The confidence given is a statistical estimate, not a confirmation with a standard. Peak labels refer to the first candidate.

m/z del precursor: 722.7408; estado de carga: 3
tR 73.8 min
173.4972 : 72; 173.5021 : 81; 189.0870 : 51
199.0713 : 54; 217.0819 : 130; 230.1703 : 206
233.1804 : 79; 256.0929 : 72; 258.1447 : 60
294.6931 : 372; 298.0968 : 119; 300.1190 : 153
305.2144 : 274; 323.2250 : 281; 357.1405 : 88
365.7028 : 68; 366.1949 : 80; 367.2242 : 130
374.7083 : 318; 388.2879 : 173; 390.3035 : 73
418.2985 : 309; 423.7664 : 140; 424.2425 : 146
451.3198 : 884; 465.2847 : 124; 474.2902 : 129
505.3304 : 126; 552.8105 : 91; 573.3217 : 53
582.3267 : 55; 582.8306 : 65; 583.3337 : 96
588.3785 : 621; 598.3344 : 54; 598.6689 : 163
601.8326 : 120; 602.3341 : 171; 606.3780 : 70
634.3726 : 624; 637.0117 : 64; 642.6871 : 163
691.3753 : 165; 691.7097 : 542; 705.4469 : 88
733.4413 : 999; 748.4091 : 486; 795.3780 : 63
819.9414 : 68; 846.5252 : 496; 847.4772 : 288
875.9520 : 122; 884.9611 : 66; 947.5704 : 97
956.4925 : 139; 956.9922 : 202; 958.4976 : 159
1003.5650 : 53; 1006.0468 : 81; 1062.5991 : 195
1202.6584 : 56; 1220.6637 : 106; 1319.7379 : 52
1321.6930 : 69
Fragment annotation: [(189.0870, "int SE-CO"), (199.0713, "int SE-H2O"), (217.0819, "int SE"), (258.1447, "int TGV"), (294.6931, "y2^2"), (298.0968, "int C[Carbamidomethyl]H"), (305.2144, "cleaved tag"), (366.1949, "y3-NH3^2"), (374.7083, "y3^2"), (390.3035, "a1"), (418.2985, "b1"), (424.2425, "y4^2"), (451.3198, "y1"), (505.3304, "b2"), (552.8105, "y7^2"), (588.3785, "y2"), (606.3780, "a3"), (634.3726, "b3"), (705.4469, "a4"), (733.4413, "b4"), (748.4091, "y3"), (846.5252, "b5"), (847.4772, "y4"), (947.5704, "b6"), (1003.5650, "y6"), (1062.5991, "b7"), (1202.6584, "b9-H2O"), (1220.6637, "b9"), (1319.7379, "b10")]
Peptide: [TMTpro]-LSEVITDTGVVC[Carbamidomethyl]HK[TMTpro]
Confidence: firm, 99%
Not ruled out: none
Modifications: a TMTpro tag on the N-terminus, carbamidomethylation on C12 and a TMTpro tag on K14
Chemical formula: C82[13C]14H162N20[15N]4O29S
Error: -0.3 ppm
Explained intensity: 62%
Bond coverage: 13 of 13
Source protein: Ras GTPase-activating protein 3 (Rasa3, Q9QYJ2)
Taxon: Rattus norvegicus

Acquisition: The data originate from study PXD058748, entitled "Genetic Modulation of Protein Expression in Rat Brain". The biological material was derived from Rattus norvegicus. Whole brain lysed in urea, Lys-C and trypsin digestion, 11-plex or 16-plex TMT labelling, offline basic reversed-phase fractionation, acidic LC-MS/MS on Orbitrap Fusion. Sample details: material: whole brain. The digest was prepared with trypsin. Spectra were acquired by HCD fragmentation; the instrument was Orbitrap Fusion.